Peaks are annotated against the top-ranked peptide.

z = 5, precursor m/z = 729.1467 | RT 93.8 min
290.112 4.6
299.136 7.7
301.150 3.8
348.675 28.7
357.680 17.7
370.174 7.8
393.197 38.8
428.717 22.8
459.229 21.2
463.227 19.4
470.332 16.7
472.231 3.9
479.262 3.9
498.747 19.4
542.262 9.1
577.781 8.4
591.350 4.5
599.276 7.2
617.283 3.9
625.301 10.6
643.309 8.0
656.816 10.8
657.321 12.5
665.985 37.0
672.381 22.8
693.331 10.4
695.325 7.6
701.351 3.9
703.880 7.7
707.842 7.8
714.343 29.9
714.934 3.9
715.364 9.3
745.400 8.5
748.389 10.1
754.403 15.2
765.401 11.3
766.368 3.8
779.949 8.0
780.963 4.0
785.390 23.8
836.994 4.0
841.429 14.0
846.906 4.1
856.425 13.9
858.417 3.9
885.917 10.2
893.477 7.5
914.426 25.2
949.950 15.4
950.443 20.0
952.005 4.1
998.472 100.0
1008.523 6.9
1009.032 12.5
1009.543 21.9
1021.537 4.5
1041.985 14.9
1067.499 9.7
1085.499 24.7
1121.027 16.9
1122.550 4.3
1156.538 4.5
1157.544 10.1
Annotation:
int. SAAA	301.150
b7-18^2+	348.675
b7^2+	357.680
b8^2+	393.197
b9^2+	428.717
b4	459.229
b10-18^2+	463.227
b10^2+	472.231
b11-18^2+	498.747
b12-18^2+	542.262
b13-18^2+	577.781
b6-18	625.301
b6	643.309
b15-18^2+	656.816
b15-18^2+ isotope	657.321
y19^3+	665.985
y11^2+	693.331
b7	714.343
b8	785.390
b9	856.425
y16^2+	885.917
y17^2+	914.426
y18^2+	949.950
y18^2+ isotope	950.443
y19^2+	998.472
y20^2+	1041.985
y21^2+	1085.499
y22^2+	1121.027
y23^2+	1156.538
Best candidate: [Carbamyl]-RSTAPSAAASASASAAASSPAGGGAEALELLEHC[Carbamidomethyl]GVC[Carbamidomethyl]R, very likely, 90%
Modifications: carbamylation on the N-terminus, carbamidomethylation on C34 and carbamidomethylation on C37
Mass error: +0.4 ppm
Intensity explained: 67%
Bonds covered: 15 of 37
Species: Homo sapiens
Residues whose order the peaks leave open: R1-A4, P5-S6, A11-A15, G23-A27, L28-R38

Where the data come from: Species sampled: Homo sapiens. Recorded for this sample: strain: U2OS; treatment: hydroxyurea; time: 2 h; extract: His10-SUMO-2 conjugate purification (denaturing). The protease here was trypsin. The spectra were recorded with HCD fragmentation.